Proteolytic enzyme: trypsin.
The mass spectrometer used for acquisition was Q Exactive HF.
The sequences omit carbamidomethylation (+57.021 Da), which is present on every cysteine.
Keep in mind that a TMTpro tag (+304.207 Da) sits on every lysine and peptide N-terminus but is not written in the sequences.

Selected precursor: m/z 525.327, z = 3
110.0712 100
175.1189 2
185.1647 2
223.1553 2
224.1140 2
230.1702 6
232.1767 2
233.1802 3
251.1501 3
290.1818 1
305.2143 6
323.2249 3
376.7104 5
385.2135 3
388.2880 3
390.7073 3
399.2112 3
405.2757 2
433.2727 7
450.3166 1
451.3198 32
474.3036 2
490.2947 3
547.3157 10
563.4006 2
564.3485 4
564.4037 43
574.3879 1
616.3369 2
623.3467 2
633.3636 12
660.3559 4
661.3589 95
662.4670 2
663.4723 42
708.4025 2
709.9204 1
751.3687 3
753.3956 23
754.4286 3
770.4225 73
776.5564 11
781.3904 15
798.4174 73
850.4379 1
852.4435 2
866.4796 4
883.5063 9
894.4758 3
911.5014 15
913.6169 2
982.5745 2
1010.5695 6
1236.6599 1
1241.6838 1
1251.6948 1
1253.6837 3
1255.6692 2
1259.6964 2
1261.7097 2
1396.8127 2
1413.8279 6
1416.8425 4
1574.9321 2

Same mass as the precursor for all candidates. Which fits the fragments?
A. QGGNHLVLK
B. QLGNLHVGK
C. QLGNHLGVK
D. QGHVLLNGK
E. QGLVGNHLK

Best fit: A
Matched b and y ions per candidate: 12 for A, 2 for B, 2 for C, 3 for D and 5 for E.

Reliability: very strong, 99%
Explained peaks:
110.0712,imm. H
223.1553,int HL-CO
251.1501,int HL
305.2143,cleaved tag
390.7073,b(5)-H2O++
405.2757,a(1)
433.2727,b(1)
451.3198,y(1)
490.2947,b(2)
547.3157,b(3)
564.4037,y(2)
633.3636,a(4)
661.3589,b(4)
663.4723,y(3)
770.4225,a(5)
776.5564,y(4)
781.3904,b(5)-NH3
798.4174,b(5)
883.5063,a(6)
894.4758,b(6)-NH3
911.5014,b(6)
913.6169,y(5)
982.5745,a(7)
1010.5695,b(7)